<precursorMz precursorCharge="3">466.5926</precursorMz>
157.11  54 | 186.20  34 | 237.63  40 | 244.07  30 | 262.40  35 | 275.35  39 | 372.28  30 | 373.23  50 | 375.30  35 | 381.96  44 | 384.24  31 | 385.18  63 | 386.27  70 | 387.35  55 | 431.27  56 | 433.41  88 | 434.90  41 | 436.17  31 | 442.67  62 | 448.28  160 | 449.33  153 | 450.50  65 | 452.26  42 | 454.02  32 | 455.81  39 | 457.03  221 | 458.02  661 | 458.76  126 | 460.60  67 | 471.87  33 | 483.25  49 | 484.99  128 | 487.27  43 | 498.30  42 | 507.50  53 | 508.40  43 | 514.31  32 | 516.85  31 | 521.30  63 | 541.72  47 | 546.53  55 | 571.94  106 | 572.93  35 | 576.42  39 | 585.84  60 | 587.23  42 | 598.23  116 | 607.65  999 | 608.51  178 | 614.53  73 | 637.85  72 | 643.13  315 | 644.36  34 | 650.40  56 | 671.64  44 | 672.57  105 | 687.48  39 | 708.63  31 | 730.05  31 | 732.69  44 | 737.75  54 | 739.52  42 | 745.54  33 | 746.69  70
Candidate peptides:
1) LAAELPIFMAHGK, probability 0.95
Modified residues: none
Monoisotopic mass: 1396.7537 Da
Mass error: +1.6 ppm
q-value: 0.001
Observed mass: 1396.756 Da
Fragment annotation: a2 = 157.11; b4 = 385.18; b9-H2O++ = 484.99; b5 = 498.30; y10++ = 571.94; b11++ or y11-H2O++ = 598.23; y11++ = 607.65; y12++ = 643.13

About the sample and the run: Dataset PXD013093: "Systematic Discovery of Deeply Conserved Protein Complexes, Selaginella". The sample was taken from Selaginella moellendorffii. Sample conditions: run type: fraction series; material: green tissue; extract: native protein extract, size exclusion chromatography; fraction: SEC fraction 30. The peptides result from digestion with trypsin. Source instrument: Orbitrap Fusion Lumos. Fragment tolerance: 0.5 m/z.